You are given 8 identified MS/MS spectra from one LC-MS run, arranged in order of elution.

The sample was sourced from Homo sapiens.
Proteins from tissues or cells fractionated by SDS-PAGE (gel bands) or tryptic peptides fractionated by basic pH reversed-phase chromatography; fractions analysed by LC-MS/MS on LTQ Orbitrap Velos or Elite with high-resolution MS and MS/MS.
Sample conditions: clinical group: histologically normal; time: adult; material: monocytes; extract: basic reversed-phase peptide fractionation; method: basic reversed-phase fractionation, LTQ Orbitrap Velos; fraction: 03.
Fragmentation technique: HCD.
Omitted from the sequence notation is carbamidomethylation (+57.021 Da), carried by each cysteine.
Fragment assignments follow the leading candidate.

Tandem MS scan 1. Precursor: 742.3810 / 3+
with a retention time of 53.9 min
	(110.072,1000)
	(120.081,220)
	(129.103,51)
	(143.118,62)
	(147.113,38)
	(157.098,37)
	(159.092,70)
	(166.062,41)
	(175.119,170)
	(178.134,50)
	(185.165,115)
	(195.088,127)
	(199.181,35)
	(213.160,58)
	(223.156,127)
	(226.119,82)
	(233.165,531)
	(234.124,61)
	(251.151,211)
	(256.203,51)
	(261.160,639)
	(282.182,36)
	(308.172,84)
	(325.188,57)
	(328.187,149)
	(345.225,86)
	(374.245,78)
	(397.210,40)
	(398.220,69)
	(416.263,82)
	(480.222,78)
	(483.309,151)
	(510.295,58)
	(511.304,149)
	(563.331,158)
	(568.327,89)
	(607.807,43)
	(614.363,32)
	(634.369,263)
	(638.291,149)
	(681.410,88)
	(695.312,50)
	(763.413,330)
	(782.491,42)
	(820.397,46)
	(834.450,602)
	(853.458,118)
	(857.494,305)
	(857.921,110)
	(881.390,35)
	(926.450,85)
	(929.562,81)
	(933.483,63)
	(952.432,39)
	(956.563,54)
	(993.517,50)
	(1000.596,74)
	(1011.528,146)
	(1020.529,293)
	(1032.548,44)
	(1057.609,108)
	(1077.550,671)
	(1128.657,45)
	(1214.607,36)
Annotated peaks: 175.119 y1 +R, 345.225 y3 +GI, 416.263 y4 +A, 563.331 y5 +F, 634.369 y6 +A, 763.413 y7 +E, 834.450 y8 +A, 1020.529 y9 +W, 1077.550 y10 +G, 1214.607 y11 +H, 607.807 y11++, 857.921 y17++, 926.450 y18++ +H, 261.160 b2 +IF, 374.245 b3 +L, 511.304 b4 +H, 568.327 b5 +G, 681.410 b6 +L, 853.458 b8 +GD, 1011.528 b10 +TG, 820.397 y16-H2O++, 993.517 b10-H2O, 233.165 a2, 483.309 a4, 195.088 int. HG, 223.156 int. LH-CO, 251.151 int. LH, 308.172 int. LHG, 398.220 int. FLH, 110.072 immonium H, 120.081 immonium F, 159.092 immonium W
Putative IDs:
1. IFLHGLGDTGHGWAEAFAGIR (99%)

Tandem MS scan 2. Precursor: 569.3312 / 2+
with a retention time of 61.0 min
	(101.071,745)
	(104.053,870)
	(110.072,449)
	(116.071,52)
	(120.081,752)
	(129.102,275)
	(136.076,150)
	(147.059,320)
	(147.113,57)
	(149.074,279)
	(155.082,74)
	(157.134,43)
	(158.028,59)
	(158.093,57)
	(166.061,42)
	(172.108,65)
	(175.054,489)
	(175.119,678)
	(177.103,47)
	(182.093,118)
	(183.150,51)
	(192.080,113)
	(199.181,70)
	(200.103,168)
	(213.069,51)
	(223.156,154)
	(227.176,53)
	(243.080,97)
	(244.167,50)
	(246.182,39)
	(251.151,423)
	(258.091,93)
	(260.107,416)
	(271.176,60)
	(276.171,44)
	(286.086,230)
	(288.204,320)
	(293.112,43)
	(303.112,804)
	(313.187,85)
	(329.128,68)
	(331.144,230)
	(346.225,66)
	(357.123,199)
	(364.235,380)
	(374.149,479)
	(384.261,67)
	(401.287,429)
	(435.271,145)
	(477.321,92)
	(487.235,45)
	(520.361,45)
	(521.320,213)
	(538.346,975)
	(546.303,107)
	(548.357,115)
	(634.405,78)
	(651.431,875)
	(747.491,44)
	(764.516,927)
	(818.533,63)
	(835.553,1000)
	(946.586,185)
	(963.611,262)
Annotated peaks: 175.119 y1 +R, 288.204 y2 +I, 401.287 y3 +I, 538.346 y4 +H, 651.431 y5 +L, 764.516 y6 +L, 835.553 y7 +A, 963.611 y8 +Q, 175.054 b1 +(carb)-M, 303.112 b2 +Q, 374.149 b3 +A, 487.235 b4 +L, 158.093 y1-NH3, 271.176 y2-NH3, 384.261 y3-NH3, 521.320 y4-NH3, 634.405 y5-NH3, 747.491 y6-NH3, 818.533 y7-NH3, 946.586 y8-NH3, 286.086 b2-NH3, 357.123 b3-NH3, 147.059 a1, 172.108 int. QA-CO, 199.181 int. LL-CO, 200.103 int. QA, 223.156 int. LH-CO, 227.176 int. LL, 251.151 int. LH, 313.187 int. QAL, 364.235 int. LLH, 435.271 int. ALLH, 477.321 int. LLHI, 101.071 immonium Q, 104.053 immonium M, 110.072 immonium H
Putative IDs:
1. (carb)-MQALLHIIR (99%)

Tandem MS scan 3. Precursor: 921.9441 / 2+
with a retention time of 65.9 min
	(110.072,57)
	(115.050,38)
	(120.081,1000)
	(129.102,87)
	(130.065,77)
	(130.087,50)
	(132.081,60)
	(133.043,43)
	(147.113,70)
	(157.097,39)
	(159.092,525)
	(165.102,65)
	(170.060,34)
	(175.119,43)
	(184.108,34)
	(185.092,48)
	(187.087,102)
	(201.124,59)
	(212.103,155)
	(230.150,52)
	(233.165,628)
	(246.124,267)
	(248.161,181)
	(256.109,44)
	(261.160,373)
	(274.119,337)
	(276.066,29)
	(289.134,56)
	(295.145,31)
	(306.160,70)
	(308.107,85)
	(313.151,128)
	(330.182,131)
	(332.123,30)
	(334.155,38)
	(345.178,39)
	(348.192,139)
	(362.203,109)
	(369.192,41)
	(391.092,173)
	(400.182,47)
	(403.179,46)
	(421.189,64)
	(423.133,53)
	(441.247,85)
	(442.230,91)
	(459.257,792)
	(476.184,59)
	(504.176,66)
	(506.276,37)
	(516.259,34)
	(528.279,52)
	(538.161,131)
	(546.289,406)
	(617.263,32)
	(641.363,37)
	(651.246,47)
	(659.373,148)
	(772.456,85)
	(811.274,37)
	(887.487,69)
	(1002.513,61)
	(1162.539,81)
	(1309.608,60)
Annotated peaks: 147.113 y1 +K, 248.161 y2 +T, 362.203 y3 +N, 459.257 y4 +P, 546.289 y5 +S, 659.373 y6 +L, 772.456 y7 +I, 887.487 y8 +D, 1002.513 y9 +D, 1162.539 y10 +C, 1309.608 y11 +F, 261.160 b2 +FL, 348.192 b3 +S, 129.102 y1-H2O, 130.087 y1-NH3, 230.150 y2-H2O, 345.178 y3-NH3, 441.247 y4-H2O, 442.230 y4-NH3, 528.279 y5-H2O, 641.363 y6-H2O, 330.182 b3-H2O, 516.259 b4-H2O, 233.165 a2, 157.097 int. SP-CO, 184.108 int. PN-CO, 185.092 int. SP, 201.124 int. LS, 212.103 int. PN, 246.124 int. SW-CO, 256.109 int. SW-H2O, 274.119 int. SW, 276.066 int. CD, 306.160 int. WF-CO, 308.107 int. FC, 313.151 int. PNT, 334.155 int. WF, 391.092 int. CDD, 400.182 int. SPNT, 403.179 int. SWF-H2O, 421.189 int. SWF, 423.133 int. FCD, 504.176 int. CDDI, 538.161 int. FCDD, 120.081 immonium F, 133.043 immonium C(cam), 159.092 immonium W
Putative IDs:
1. FLSWFCDDILSPNTK (99%)

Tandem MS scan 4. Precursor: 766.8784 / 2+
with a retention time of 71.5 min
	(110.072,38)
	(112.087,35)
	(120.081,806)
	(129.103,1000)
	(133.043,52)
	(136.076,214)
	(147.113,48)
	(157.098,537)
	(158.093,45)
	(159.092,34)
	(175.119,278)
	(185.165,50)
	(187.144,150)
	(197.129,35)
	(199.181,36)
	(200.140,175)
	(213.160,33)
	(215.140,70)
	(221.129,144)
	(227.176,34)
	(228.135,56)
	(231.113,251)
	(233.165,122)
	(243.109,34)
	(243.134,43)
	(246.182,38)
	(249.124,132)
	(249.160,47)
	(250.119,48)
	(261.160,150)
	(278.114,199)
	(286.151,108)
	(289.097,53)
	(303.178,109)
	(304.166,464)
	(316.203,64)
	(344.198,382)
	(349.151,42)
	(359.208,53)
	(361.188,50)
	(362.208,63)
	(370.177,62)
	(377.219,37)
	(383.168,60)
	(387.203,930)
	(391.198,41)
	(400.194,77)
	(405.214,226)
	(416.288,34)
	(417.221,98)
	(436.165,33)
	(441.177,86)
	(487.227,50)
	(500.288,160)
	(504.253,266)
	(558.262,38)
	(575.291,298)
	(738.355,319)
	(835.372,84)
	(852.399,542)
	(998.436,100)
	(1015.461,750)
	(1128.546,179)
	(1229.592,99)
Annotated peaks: 175.119 y1 +R, 303.178 y2 +Q, 417.221 y3 +N, 504.253 y4 +S, 575.291 y5 +A, 738.355 y6 +Y, 852.399 y7 +N, 1015.461 y8 +Y, 1128.546 y9 +L, 1229.592 y10 +T, 157.098 b1 +(carb)-I, 304.166 b2 +F, 405.214 b3 +T, 158.093 y1-NH3, 400.194 y3-NH3, 487.227 y4-NH3, 558.262 y5-NH3, 835.372 y7-NH3, 998.436 y8-NH3, 387.203 b3-H2O, 500.288 b4-H2O, 129.103 a1, 377.219 a3, 187.144 int. TL-CO, 197.129 int. TL-H2O, 215.140 int. TL, 221.129 int. FT-CO, 231.113 int. FT-H2O, 243.109 int. NQ, 249.124 int. FT, 250.119 int. YN-CO, 278.114 int. YN, 344.198 int. FTL-H2O, 349.151 int. NYA, 362.208 int. FTL, 391.198 int. LYN, 441.177 int. YNY, 112.087 immonium R-NH3, 120.081 immonium F, 136.076 immonium Y
Putative IDs:
1. (carb)-IFTLYNYASNQR (99%)

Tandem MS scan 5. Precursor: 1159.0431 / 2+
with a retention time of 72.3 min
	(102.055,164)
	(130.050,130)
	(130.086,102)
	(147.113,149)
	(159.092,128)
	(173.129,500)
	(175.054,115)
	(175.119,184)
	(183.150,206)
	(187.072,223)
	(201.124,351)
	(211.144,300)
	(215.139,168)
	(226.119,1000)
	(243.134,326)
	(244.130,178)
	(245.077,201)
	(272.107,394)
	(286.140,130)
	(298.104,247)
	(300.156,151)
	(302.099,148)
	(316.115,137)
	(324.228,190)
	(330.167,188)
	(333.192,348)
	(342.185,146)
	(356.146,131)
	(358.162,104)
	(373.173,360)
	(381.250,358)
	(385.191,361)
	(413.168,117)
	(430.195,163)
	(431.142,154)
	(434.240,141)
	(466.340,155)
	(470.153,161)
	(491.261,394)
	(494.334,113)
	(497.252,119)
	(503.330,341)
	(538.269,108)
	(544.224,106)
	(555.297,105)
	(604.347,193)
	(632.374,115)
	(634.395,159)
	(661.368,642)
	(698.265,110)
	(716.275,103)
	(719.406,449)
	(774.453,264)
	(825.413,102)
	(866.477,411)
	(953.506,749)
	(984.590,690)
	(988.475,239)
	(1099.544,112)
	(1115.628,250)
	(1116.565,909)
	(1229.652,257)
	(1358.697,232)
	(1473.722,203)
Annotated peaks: 147.113 y1 +K, 503.330 y4 +SLR, 632.374 y5 +E, 719.406 y6 +S, 866.477 y7 +F, 953.506 y8 +S, 1116.565 y9 +Y, 1229.652 y10 +I, 1358.697 y11 +E, 1473.722 y12 +D, 244.130 b2 +(carb)-SL, 373.173 b3 +E, 430.195 b4 +G, 130.086 y1-NH3, 1099.544 y9-NH3, 226.119 b2-H2O, 286.140 int. DGL, 298.104 int. EGE-H2O, 300.156 int. LEG, 302.099 int. GED, 316.115 int. EGE, 330.167 int. ESL, 358.162 int. LDE, 431.142 int. EGED, 102.055 immonium E
Putative IDs:
1. (carb)-SLEGEDGLDEIYSFSESLRK (99%)

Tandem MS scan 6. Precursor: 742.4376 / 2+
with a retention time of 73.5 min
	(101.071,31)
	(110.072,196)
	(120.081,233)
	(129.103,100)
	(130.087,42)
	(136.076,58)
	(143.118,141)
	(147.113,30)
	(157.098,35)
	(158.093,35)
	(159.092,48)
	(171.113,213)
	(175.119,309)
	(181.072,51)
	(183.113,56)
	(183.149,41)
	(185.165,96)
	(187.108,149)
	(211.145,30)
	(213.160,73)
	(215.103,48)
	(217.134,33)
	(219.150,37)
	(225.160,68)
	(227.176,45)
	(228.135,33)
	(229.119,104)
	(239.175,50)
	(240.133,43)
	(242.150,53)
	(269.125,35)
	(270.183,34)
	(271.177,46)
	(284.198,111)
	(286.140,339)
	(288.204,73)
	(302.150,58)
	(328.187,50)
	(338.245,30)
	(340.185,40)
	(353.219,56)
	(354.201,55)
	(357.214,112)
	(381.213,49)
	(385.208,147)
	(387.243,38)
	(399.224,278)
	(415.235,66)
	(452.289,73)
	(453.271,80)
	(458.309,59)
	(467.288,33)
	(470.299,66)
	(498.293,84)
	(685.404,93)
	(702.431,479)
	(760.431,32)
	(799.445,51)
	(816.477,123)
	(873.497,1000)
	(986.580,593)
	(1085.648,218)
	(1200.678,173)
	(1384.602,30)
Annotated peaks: 175.119 y1 +R, 288.204 y2 +I, 458.309 y4 +GL, 702.431 y6 +PF, 816.477 y7 +N, 873.497 y8 +G, 986.580 y9 +L, 1085.648 y10 +V, 1200.678 y11 +D, 171.113 b2 +LG, 284.198 b3 +L, 399.224 b4 +D, 498.293 b5 +V, 158.093 y1-NH3, 271.177 y2-NH3, 685.404 y6-NH3, 799.445 y7-NH3, 381.213 b4-H2O, 143.118 a2, 470.299 a5, 185.165 int. VL-CO, 187.108 int. DV-CO, 213.160 int. VL, 215.103 int. DV, 227.176 int. LI, 229.119 int. LD, 269.125 int. GNP, 270.183 int. VLG, 286.140 int. GLD, 302.150 int. PFG, 328.187 int. LDV, 385.208 int. GLDV, 415.235 int. PFGL, 120.081 immonium F
Putative IDs:
1. LGLDVLGNPFGLIR (99%)

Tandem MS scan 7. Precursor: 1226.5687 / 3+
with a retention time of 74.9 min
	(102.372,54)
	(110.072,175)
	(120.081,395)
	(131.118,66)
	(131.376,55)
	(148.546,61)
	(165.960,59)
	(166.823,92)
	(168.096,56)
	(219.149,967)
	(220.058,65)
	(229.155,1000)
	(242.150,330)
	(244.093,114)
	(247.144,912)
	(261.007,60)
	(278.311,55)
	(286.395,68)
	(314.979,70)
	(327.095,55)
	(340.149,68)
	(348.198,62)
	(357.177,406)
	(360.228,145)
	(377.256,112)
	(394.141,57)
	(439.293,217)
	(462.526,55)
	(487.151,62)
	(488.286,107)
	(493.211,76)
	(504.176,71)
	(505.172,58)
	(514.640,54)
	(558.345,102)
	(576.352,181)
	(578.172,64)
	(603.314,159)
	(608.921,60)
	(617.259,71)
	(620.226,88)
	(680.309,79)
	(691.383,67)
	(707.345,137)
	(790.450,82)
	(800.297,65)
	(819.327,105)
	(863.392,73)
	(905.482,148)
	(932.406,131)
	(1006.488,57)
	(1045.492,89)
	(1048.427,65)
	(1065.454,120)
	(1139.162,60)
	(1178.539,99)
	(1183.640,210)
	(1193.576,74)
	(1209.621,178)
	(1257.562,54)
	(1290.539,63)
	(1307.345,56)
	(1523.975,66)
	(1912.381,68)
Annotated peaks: 229.155 y2 +PI, 439.293 y4 +PL, 576.352 y5 +H, 691.383 y6 +D, 790.450 y7 +V, 905.482 y8 +D, 247.144 b2 +FV, 360.228 b3 +L, 488.286 b4 +Q, 603.314 b5 +D, 863.392 b7 +ME, 1065.454 b9 +SD, 1178.539 b10 +I, 932.406 b8-H2O, 1048.427 b9-NH3, 219.149 a2, 242.150 int. LQ, 244.093 int. QD, 357.177 int. LQD, 504.176 int. QDME, 110.072 immonium H, 120.081 immonium F
Putative IDs:
1. FVLQDMESDIIPEDYDERGELYDDVDHPLPI (90%)

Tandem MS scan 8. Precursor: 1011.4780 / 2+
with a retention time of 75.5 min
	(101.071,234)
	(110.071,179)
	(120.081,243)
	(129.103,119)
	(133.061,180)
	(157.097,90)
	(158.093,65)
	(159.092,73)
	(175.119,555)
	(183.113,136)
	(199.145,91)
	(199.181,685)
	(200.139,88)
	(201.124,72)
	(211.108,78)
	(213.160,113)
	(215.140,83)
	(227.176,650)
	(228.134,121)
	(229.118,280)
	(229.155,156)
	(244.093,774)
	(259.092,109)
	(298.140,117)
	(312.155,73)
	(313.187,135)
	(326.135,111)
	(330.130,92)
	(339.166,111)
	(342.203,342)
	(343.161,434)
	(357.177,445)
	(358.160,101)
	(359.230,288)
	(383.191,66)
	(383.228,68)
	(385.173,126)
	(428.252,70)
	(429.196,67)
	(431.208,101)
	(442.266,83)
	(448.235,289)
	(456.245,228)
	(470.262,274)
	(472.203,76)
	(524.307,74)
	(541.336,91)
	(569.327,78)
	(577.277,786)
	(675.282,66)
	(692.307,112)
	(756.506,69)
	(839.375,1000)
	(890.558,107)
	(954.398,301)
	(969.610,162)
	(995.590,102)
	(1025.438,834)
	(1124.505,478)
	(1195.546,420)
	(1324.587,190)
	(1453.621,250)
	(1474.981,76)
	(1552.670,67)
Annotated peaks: 175.119 y1 +R, 448.235 y3 +CI, 577.277 y4 +E, 692.307 y5 +D, 839.375 y6 +F, 954.398 y7 +D, 1025.438 y8 +A, 1124.505 y9 +V, 1195.546 y10 +A, 1324.587 y11 +E, 1453.621 y12 +E, 227.176 b2 +LL, 342.203 b3 +D, 470.262 b4 +Q, 569.327 b5 +V, 158.093 y1-NH3, 431.208 y3-NH3, 675.282 y5-NH3, 199.181 a2, 442.266 a4, 541.336 a5, 200.139 int. QV-CO, 201.124 int. LD-CO, 228.134 int. QV, 229.118 int. LD, 244.093 int. DQ, 259.092 int. EE, 330.130 int. EEA, 343.161 int. DQV, 357.177 int. LDQ, 358.160 int. VEE, 429.196 int. VEEA, 456.245 int. LDQV, 472.203 int. DQVE, 101.071 immonium Q, 120.081 immonium F
Putative IDs:
1. LLDQVEEAVADFDECIR (99%)